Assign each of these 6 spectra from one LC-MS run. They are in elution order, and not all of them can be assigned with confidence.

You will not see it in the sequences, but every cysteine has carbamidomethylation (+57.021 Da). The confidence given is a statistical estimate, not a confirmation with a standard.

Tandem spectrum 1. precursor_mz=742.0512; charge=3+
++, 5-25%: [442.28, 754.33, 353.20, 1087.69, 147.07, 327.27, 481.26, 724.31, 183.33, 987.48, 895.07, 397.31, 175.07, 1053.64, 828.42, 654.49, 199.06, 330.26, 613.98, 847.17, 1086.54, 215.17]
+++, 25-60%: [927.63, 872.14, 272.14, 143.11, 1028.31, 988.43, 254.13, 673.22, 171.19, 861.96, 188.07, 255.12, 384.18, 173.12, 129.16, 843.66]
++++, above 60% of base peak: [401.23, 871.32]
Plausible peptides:
  GITVLGDRPPMVSVTNADPER, probability 90%
Modifications: none | Elemental formula: C94H158N28O32S | Theoretical neutral mass: 2223.1318 Da | Explained intensity: 46% | Taxon: Mycolicibacterium smegmatis
Explained peaks: {"175.07": "y1+", "401.23": "y3+", "988.43": "y9+", "1087.69": "y10+", "871.32": "y16++", "927.63": "y17++", "171.19": "b2+", "272.14": "b3+", "384.18": "y3-NH3+", "861.96": "y16-H2O++", "254.13": "b3-H2O+", "353.20": "b4-H2O+", "143.11": "a2+"}

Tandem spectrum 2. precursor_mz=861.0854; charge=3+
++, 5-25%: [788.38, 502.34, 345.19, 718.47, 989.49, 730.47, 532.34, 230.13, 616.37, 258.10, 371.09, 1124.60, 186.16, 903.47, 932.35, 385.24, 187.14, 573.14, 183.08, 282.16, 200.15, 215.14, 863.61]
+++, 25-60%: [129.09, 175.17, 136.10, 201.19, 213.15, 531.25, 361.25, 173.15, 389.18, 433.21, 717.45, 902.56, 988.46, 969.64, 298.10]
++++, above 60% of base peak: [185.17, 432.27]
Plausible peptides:
  AENDDVTLKPAEFYEENNITLR, probability 90%
Modifications: none | Elemental formula: C112H173N29O41 | Theoretical neutral mass: 2580.2344 Da | Explained intensity: 34% | Taxon: Mycolicibacterium smegmatis
Explained peaks: {"175.17": "y1+", "389.18": "y3+", "502.34": "y4+", "616.37": "y5+", "730.47": "y6+", "988.46": "y8+", "969.64": "y16++", "201.19": "b2+", "183.08": "b2-H2O+", "298.10": "b3-NH3+", "173.15": "a2+", "136.10": "Imm-Y", "989.49": "y8+ isotope"}

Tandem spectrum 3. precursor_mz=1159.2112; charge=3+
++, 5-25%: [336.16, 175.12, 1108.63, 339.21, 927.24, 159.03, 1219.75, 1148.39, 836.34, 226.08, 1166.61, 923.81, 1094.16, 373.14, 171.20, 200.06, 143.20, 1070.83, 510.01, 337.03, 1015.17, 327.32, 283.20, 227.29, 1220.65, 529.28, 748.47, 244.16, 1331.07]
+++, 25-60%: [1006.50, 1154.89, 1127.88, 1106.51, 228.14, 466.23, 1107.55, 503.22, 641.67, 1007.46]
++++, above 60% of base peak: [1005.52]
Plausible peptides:
  AVGMGDADWAKPQIGVGSSWNEITPCNMSLQR, probability 90%
Modifications: only the fixed ones | Elemental formula: C148H231N43O48S3 | Theoretical neutral mass: 3474.6119 Da | Explained intensity: 37% | Taxon: Mycolicibacterium smegmatis
Explained peaks: {"175.12": "y1+", "748.47": "y6+", "1005.52": "y8+", "1106.51": "y9+", "171.20": "b2+", "228.14": "b3+", "200.06": "a3+", "159.03": "Imm-W", "1006.50": "y8+ isotope", "1107.55": "y9+ isotope"}

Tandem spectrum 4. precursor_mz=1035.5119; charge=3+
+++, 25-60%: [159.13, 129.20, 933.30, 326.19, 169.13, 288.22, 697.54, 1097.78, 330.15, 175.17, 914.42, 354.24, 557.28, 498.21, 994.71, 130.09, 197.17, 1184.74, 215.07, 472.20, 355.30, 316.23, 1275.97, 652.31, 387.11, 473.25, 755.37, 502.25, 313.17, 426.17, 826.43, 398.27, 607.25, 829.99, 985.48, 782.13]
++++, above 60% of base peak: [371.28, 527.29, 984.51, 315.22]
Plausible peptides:
  AADTGDDWTPTGFPVEFLSLGTEGIGVPVR, probability 90%
Modifications: none | Elemental formula: C140H210N34O46 | Theoretical neutral mass: 3103.5138 Da | Explained intensity: 38%
Explained peaks: {"175.17": "y1+", "371.28": "y3+", "527.29": "y5+", "697.54": "y7+", "826.43": "y8+", "984.51": "y10+", "1097.78": "y11+", "1184.74": "y12+", "933.30": "b9+", "398.27": "b5-H2O+", "159.13": "Imm-W", "985.48": "y10+ isotope"}

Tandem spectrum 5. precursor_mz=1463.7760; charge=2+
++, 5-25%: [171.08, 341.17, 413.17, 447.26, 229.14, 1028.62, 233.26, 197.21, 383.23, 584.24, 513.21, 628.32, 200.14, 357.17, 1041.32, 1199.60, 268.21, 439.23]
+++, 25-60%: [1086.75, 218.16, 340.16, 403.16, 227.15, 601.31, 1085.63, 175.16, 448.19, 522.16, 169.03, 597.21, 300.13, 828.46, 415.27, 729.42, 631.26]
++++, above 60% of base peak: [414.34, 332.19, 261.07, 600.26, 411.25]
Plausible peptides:
  IFAVEPELAADTAESLALGSIVEWPVAK, probability 90%
Modifications: none | Elemental formula: C135H212N30O42 | Theoretical neutral mass: 2925.5375 Da | Explained intensity: 46%
Explained peaks: {"218.16": "y2+", "414.34": "y4+", "600.26": "y5+", "729.42": "y6+", "828.46": "y7+", "1028.62": "y9+", "1085.63": "y10+", "261.07": "b2+", "332.19": "b3+", "200.14": "y2-H2O+", "413.17": "b4-H2O+", "233.26": "a2+", "415.27": "y4+ isotope", "601.31": "y5+ isotope"}

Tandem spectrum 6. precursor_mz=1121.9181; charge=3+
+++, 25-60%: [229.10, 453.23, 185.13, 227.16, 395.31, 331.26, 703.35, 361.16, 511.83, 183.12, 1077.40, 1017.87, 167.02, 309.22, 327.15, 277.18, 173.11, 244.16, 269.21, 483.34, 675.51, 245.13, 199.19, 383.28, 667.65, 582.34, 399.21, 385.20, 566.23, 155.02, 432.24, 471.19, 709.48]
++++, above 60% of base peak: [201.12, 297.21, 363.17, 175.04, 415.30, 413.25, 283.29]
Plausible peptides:
  AELPLIEEWFEFVGEKLPTGLKDEFDALK, probability 60%
Explained peaks: {"331.26": "y3+", "1017.87": "y26+++", "201.12": "b2+", "173.11": "a2+"}

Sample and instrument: Source organism: Mycolicibacterium smegmatis. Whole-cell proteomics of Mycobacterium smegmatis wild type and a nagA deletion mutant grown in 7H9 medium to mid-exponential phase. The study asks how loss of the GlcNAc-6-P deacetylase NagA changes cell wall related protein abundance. Sample conditions: material: whole cells; medium: Middlebrook 7H9; time: mid-exponential phase (OD600 0.8); genotype: wild type. The protease here was trypsin. The peptides were measured on Orbitrap Fusion. The fragment scans are low resolution (about ±0.5 m/z).